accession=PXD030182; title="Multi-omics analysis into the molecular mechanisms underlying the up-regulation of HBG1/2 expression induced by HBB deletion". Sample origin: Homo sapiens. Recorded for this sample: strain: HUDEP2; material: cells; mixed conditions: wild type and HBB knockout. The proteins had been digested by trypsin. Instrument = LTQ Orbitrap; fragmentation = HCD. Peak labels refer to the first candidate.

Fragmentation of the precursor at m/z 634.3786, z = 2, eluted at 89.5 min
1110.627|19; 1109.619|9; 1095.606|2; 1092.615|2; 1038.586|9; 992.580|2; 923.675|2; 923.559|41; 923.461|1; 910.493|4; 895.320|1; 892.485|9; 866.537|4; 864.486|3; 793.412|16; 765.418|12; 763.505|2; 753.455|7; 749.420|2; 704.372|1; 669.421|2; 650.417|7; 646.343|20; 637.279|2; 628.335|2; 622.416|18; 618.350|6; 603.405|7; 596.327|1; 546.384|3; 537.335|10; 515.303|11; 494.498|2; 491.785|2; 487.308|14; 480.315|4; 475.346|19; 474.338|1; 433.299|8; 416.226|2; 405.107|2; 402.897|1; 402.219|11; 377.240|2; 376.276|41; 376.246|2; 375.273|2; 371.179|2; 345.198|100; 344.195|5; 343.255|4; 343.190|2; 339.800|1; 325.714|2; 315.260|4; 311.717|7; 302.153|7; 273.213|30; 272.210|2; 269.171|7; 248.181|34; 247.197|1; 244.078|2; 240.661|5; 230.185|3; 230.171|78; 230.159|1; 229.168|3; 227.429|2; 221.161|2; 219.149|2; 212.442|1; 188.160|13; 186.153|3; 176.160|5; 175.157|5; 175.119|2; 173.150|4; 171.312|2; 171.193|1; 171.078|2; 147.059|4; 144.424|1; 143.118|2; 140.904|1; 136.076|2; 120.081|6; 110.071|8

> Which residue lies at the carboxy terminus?
Lysine [K].

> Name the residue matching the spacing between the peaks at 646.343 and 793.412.
With a residue mass of 147.068, phenylalanine (F) matches the gap of 147.069.

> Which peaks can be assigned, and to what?
  376.28 y1 +K(tmt)
  475.35 y2 +V
  622.42 y3 +F
  753.46 y4 +M
  866.54 y5 +L
  923.56 y6 +G
  345.20 b1 +(tmt)-N(deam)
  402.22 b2 +G
  515.30 b3 +L
  646.34 b4 +M
  793.41 b5 +F
  892.49 b6 +V
  628.34 b4-H2O
  487.31 a3
  618.35 a4
  765.42 a5
  864.49 a6
  302.15 int. GLM
  120.08 imm. F
  230.17 whole tag

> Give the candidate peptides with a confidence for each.
1. (tmt)-N(deam)GLMFVK(tmt) (confident)